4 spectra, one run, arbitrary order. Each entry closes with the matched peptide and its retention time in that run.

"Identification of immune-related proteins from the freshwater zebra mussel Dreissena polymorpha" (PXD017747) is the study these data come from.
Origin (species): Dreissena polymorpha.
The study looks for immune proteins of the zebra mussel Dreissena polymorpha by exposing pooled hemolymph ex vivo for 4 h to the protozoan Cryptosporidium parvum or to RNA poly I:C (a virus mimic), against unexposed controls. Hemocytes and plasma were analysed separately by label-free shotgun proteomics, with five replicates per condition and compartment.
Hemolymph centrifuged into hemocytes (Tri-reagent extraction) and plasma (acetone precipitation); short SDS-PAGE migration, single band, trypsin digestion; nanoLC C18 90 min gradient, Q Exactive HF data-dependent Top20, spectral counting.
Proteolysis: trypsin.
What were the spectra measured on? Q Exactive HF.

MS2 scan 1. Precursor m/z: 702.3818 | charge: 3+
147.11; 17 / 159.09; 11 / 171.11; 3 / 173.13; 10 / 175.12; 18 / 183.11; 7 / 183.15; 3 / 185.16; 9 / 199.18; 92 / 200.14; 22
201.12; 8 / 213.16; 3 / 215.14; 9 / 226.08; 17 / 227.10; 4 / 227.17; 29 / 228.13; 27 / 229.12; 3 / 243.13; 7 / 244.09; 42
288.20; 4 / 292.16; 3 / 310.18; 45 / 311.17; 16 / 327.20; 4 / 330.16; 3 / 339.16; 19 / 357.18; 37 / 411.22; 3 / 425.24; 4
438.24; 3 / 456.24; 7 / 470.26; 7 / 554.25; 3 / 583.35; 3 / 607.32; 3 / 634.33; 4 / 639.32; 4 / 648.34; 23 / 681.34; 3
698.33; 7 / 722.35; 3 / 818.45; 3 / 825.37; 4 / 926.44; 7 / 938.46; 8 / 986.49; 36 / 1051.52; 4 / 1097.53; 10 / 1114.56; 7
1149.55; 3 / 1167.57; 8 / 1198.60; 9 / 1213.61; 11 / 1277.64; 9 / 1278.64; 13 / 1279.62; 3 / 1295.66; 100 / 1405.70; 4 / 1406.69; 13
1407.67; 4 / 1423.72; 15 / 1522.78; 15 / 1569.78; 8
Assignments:
  147.11 y1
  310.18 y2
  554.25 y4
  825.37 y6
  938.46 y7
  1051.52 y8
  1198.60 y9
  1295.66 y10
  648.34 y10++
  1423.72 y11
  1522.78 y12
  818.45 y13++
  227.17 b2
  470.26 b4
  583.35 b5
  292.16 y2-H2O
  1277.64 y10-H2O
  1278.64 y10-NH3
  1405.70 y11-H2O
  1406.69 y11-NH3
  199.18 a2
  185.16 int IV-CO
  200.14 int NI-CO
  213.16 int IV
  215.14 int IE-CO
  226.08 int EN-H2O
  228.13 int NI
  243.13 int IE
  244.09 int EN
  327.20 int NIV
  339.16 int IEN-H2O
  357.18 int IEN
  456.24 int ENIV
Interpretation: LIENIVQPFILRDEDYK
Confidence: 0.99
Competing matches: none found
tR = 76.4 min

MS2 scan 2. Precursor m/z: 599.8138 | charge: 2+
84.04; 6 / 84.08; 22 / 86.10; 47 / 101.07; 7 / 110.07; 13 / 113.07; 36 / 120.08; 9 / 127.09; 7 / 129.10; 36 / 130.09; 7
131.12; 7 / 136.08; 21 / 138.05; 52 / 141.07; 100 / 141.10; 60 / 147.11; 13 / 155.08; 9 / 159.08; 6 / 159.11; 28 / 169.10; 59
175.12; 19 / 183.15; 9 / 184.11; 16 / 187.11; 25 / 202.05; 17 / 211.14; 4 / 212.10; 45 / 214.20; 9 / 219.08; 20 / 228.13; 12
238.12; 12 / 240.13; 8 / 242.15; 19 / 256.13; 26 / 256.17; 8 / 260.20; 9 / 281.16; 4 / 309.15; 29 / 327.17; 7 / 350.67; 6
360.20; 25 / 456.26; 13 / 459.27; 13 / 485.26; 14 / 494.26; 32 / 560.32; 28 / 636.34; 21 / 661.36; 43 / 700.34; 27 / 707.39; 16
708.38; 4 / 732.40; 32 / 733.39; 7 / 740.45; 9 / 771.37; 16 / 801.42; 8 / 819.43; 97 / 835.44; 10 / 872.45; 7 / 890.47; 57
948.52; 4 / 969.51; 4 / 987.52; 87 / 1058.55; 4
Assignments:
  175.12 y1
  360.20 y4
  459.27 y5
  560.32 y6
  661.36 y7
  732.40 y8
  819.43 y9
  890.47 y10
  987.52 y11
  494.26 y11++
  1058.55 y12
  141.07 b1
  212.10 b2
  309.15 b3
  801.42 y9-H2O
  872.45 y10-H2O
  969.51 y11-H2O
  485.26 y11-H2O++
  113.07 a1
  184.11 a2
  281.16 a3
  141.10 int AP-CO
  159.08 int AS
  169.10 int AP
  228.13 int VGA
  238.12 int PAS-H2O
  240.13 int APA
  256.13 int PAS
  327.17 int APAS
Interpretation: (carb)-PAPASATTVGAGR
Confidence: 0.85
Competing matches: none found
tR = 39.5 min

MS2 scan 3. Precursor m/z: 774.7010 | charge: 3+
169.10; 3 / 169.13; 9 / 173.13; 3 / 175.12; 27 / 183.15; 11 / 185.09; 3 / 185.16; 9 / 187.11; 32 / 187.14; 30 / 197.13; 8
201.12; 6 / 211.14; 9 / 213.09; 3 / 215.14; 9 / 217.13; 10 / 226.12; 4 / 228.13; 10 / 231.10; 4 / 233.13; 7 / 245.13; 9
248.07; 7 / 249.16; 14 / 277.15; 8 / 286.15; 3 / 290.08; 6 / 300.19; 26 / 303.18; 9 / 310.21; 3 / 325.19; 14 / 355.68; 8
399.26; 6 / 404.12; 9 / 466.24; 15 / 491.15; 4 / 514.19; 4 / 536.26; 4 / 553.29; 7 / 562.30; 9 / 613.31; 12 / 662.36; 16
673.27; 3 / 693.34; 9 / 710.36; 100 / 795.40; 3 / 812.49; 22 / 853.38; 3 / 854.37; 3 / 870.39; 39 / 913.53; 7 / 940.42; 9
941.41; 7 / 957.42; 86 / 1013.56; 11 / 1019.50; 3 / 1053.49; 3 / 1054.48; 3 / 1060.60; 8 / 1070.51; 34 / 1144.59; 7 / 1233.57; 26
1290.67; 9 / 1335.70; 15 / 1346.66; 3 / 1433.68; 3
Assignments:
  175.12 y1
  303.18 y2
  466.24 y3
  613.31 y4
  710.36 y5
  355.68 y5++
  870.39 y6
  957.42 y7
  1070.51 y8
  1233.57 y9
  1346.66 y10
  1433.68 y11
  187.11 b2
  300.19 b3
  399.26 b4
  286.15 y2-NH3
  693.34 y5-NH3
  169.10 b2-H2O
  173.13 int SL-CO
  201.12 int SL
  217.13 int PF-CO
  245.13 int PF
  248.07 int SC(cam)
  249.16 int LY-CO
  277.15 int LY
  290.08 int C(cam)E
  404.12 int C(cam)EN
  491.15 int C(cam)ENS
Interpretation: SVIVC(cam)ENSSLYLSC(cam)PFYQR
Confidence: 0.99
Competing matches: none found
tR = 74.7 min

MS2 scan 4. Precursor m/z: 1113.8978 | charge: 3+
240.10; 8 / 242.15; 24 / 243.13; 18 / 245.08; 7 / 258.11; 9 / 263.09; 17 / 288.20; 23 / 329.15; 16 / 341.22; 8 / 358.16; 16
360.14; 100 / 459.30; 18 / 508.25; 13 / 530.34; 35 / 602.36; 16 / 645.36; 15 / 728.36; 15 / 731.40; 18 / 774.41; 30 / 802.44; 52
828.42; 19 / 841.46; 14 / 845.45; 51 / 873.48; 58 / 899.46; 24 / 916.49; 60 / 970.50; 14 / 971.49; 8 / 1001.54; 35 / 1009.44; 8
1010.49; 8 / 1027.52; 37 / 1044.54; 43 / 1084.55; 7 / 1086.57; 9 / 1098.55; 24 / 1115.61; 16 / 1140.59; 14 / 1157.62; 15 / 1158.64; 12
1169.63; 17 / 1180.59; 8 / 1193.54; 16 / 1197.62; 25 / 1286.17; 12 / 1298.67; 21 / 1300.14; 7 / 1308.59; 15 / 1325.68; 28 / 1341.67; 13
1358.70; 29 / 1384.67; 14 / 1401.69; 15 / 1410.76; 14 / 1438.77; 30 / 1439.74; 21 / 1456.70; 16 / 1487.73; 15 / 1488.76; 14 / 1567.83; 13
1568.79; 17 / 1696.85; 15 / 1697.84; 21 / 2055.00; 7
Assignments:
  288.20 y2
  459.30 y3
  530.34 y4
  645.36 y5
  774.41 y6
  845.45 y7
  916.49 y8
  1044.54 y9
  1157.62 y10
  1401.69 y12
  242.15 b3
  1098.55 b10
  1197.62 b11
  1325.68 b12
  1438.77 b13
  1567.83 b14
  1696.85 b15
  1027.52 b18++
  828.42 y7-NH3
  899.46 y8-NH3
  1140.59 y10-NH3
  1384.67 y12-NH3
  1298.67 y22-NH3++
  1180.59 b11-NH3
  1169.63 a11
  240.10 int EQ-H2O
  243.13 int IE
  245.08 int ED
  258.11 int EQ
  329.15 int AEQ
  341.22 int VQI
  1697.84 b15 iso1
Interpretation: GLAEQVESQRVQIEELEDELQAAEDAK(carb)LR
Confidence: 0.90
Competing matches: none found
tR = 83.3 min